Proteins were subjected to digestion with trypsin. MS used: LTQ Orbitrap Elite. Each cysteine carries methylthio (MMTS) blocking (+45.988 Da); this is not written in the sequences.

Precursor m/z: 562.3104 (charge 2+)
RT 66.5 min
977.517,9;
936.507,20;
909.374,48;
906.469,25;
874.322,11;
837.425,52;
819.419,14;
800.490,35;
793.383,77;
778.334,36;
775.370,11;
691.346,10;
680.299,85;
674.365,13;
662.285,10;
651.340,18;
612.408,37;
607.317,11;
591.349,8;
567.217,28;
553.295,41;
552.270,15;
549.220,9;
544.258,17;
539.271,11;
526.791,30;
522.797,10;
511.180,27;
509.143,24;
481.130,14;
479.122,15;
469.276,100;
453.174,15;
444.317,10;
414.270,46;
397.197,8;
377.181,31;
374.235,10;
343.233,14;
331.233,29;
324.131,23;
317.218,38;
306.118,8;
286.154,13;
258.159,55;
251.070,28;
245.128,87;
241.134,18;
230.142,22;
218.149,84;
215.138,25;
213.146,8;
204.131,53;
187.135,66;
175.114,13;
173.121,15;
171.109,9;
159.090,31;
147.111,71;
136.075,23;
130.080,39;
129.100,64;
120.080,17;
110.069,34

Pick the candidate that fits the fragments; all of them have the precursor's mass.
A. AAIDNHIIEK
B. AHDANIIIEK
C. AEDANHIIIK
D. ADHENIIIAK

Answer: D

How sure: almost certain
Identified fragments:
| m/z | ion |
|---|---|
| 110.069 | imm H |
| 147.111 | y1 |
| 218.149 | y2 |
| 306.118 | b3-H2O |
| 324.131 | b3 |
| 331.233 | y3 |
| 397.197 | b7++ |
| 444.317 | y4 |
| 453.174 | b4 |
| 469.276 | y8++ |
| 526.791 | y9++ |
| 553.295 | p-H2O++ |
| 567.217 | b5 |
| 662.285 | b6-H2O |
| 680.299 | b6 |
| 775.370 | b7-H2O |
| 793.383 | b7 |
| 800.490 | y7 |
| 906.469 | b8 |
| 977.517 | b9 |